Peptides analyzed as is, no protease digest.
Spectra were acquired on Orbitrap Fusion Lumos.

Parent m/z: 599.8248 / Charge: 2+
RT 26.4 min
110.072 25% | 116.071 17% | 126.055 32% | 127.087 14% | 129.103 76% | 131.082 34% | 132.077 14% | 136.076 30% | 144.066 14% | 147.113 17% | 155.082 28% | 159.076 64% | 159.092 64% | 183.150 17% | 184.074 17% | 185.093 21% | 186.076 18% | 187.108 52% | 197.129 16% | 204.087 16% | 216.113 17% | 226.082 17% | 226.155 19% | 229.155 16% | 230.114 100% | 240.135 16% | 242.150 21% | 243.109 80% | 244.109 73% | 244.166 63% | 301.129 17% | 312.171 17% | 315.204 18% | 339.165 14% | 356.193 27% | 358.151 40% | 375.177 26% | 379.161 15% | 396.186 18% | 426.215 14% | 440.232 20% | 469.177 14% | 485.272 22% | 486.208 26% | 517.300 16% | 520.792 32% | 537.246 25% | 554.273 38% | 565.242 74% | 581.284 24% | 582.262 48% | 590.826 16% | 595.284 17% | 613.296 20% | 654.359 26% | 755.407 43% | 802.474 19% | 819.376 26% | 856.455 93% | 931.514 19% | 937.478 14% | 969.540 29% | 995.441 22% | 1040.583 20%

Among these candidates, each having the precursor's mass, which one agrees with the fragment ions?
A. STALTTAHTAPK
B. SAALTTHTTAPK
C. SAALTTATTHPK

B; SAALTTHTTAPK. Totals of matched b and y ions: 3 for A, 13 for B and 11 for C.

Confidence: 99%
Peaks accounted for: 147.11 is y1 +K; 244.17 is y2 +P; 315.20 is y3 +A; 517.30 is y5 +TT; 654.36 is y6 +H; 755.41 is y7 +T; 856.46 is y8 +T; 969.54 is y9 +L; 485.27 is y9++; 1040.58 is y10 +A; 520.79 is y10++; 159.08 is b2 +SA; 230.11 is b3 +A; 129.10 is y1-H2O; 226.16 is y2-H2O; 937.48 is b10-H2O; 131.08 is a2; 590.83 is parent-H2O++; 110.07 is imm(H)